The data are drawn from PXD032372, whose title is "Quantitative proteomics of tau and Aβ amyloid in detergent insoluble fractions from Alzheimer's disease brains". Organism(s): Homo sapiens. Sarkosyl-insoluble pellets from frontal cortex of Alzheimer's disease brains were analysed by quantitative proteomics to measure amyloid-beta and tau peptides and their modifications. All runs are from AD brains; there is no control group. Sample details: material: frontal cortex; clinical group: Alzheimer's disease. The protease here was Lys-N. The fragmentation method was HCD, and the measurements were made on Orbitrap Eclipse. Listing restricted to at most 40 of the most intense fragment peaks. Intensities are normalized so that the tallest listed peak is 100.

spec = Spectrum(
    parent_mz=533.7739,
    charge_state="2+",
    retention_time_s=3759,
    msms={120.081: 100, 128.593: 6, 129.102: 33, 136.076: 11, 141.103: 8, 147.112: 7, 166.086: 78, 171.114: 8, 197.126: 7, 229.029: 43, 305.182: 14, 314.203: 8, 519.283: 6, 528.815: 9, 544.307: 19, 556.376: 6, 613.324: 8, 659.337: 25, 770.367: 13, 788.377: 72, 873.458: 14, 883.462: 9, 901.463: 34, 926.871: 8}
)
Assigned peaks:
Imm-F 120.08
y1 166.09
int(LG) 171.11
b6 544.31
b7 659.34
b8-H2O 770.37
b8 788.38
b9 901.46
Candidate sequences:
#1 KSLGSADELF (90%)
Modified residues: none; Chemical formula: C47H75N11O17; Share of listed intensity explained: 64%; Cleavages seen: 4 of 9; Observed mass: 1065.533 Da; Stretches of unproven order: K1-A6